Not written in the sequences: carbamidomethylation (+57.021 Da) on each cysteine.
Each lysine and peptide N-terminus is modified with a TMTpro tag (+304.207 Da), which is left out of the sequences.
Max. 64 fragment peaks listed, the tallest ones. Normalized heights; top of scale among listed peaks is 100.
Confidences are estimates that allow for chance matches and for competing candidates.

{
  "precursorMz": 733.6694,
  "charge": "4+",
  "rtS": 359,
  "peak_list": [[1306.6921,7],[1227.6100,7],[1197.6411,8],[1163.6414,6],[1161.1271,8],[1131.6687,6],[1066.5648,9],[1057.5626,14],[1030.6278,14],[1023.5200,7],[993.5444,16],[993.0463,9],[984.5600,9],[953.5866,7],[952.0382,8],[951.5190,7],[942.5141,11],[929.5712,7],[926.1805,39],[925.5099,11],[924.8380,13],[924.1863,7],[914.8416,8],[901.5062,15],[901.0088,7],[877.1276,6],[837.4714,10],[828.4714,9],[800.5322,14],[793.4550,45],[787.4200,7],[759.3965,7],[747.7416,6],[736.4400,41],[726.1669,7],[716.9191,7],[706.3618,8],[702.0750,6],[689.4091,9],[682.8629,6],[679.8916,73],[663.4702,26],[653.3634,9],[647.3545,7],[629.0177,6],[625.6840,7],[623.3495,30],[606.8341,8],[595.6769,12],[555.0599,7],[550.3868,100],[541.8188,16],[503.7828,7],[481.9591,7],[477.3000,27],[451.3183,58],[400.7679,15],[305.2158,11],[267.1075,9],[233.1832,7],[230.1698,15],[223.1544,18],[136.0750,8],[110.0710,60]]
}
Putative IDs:
* TKDEYLINSQTTEHIVK (very high)
Error: -1.7 ppm
Bonds covered: 13 of 16
Species: Homo sapiens
Observed mass: 2930.648 Da
Interpreted peaks:
- 451.3183: y1
- 550.3868: y2
- 663.4702: y3
- 800.5322: y4
- 400.7679: y4^2
- 929.5712: y5
- 1030.6278: y6
- 1131.6687: y7
- 925.5099: y13^2
- 953.5866: b3
- 477.3000: b3^2
- 541.8188: b4^2
- 623.3495: b5^2
- 679.8916: b6^2
- 736.4400: b7^2
- 793.4550: b8^2
- 901.0088: b10^2
- 951.5190: b11^2
- 1066.5648: b13^2
- 942.5141: b11-H2O^2
- 993.0463: b12-H2O^2
- 1057.5626: b13-H2O^2
- 267.1075: int. EH
- 110.0710: imm H
- 136.0750: imm Y
- 305.2158: cleaved tag
- 993.5444: b12-H2O^2 13C

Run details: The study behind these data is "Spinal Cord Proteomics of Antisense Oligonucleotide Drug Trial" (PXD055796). The biological material was derived from Homo sapiens. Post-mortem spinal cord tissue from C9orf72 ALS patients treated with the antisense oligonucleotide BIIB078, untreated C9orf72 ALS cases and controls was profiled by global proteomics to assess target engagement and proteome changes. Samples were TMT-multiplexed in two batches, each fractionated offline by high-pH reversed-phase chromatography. Proteins were digested with trypsin. Instrument and fragmentation method: Orbitrap Astral, HCD.